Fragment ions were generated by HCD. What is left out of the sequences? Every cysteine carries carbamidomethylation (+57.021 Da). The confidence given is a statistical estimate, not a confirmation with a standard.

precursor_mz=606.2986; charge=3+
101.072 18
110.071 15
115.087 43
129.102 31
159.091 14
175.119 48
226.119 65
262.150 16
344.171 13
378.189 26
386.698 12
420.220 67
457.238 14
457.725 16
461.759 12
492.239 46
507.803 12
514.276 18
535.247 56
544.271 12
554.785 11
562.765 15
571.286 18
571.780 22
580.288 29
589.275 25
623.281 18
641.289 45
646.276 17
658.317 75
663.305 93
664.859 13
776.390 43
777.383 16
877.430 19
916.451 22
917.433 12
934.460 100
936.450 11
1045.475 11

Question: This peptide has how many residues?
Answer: 17 amino acid residues.

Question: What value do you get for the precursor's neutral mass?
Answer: 1815.874 Da, from (m/z − 1.00728) × 3.

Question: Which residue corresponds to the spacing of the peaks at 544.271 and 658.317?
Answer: Here the gap is 114.046, a match for asparagine (N) with its residue mass of 114.043.

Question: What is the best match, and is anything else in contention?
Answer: KNDVSNPQGTLQDGTSR (firm)

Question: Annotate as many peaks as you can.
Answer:
| m/z | ion |
|---|---|
| 934.460 | y9 |
| 663.305 | y6 |
| 658.317 | b6 |
| 420.220 | y4 |
| 226.119 | b2-NH3 |
| 535.247 | y5 |
| 175.119 | y1 |
| 641.289 | b6-NH3 |
| 776.390 | y7 |
| 580.288 | y11++ |
| 378.189 | b7++ |
| 916.451 | y9-H2O |
| 571.780 | y11-NH3++ |
| 877.430 | y8 |
| 571.286 | y11-H2O++ |
| 101.072 | Imm-Q |
| 646.276 | y6-NH3 |
| 262.150 | y2 |
| 457.238 | b4 |
| 544.271 | b5 |
| 917.433 | y9-NH3 |